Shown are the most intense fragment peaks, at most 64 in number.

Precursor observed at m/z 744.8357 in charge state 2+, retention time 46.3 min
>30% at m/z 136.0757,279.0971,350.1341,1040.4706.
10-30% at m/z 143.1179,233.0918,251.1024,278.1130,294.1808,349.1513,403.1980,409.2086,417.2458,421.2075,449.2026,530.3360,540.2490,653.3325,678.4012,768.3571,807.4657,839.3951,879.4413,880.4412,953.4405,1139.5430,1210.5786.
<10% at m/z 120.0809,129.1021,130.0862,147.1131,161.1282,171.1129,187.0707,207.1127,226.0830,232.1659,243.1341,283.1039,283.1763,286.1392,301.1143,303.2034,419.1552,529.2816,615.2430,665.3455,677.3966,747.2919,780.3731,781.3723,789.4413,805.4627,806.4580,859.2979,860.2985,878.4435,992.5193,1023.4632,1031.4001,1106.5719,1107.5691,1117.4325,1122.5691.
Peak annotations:
- 147.1131: y1
- 294.1808: y2
- 409.2086: y3
- 540.2490: y4
- 653.3325: y5
- 768.3571: y6
- 839.3951: y7
- 953.4405: y8
- 1040.4706: y9
- 1139.5430: y10
- 1210.5786: y11
- 279.0971: b2
- 350.1341: b3
- 449.2026: b4
- 129.1021: y1-H2O
- 130.0862: y1-NH3
- 251.1024: a2
- 421.2075: a4
- 143.1179: AV-CO internal
- 171.1129: AV internal
- 187.0707: N[+0.9840]A internal
- 286.1392: N[+0.9840]AV internal
- 301.1143: NAD internal
- 120.0809: Imm-F
- 136.0757: Imm-Y
Matches: {"YN[+0.9840]AVSNADLMDFK": "confident"}
PTMs: deamidation on N2
Molecular formula: C65H97N15O23S
Calculated monoisotopic mass: 1487.6602 Da
Bond coverage: 11 of 12
Protein's organism: Homo sapiens
Measured neutral mass: 1487.657 Da

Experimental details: The sample under study is from Homo sapiens. The method of fragmentation was HCD.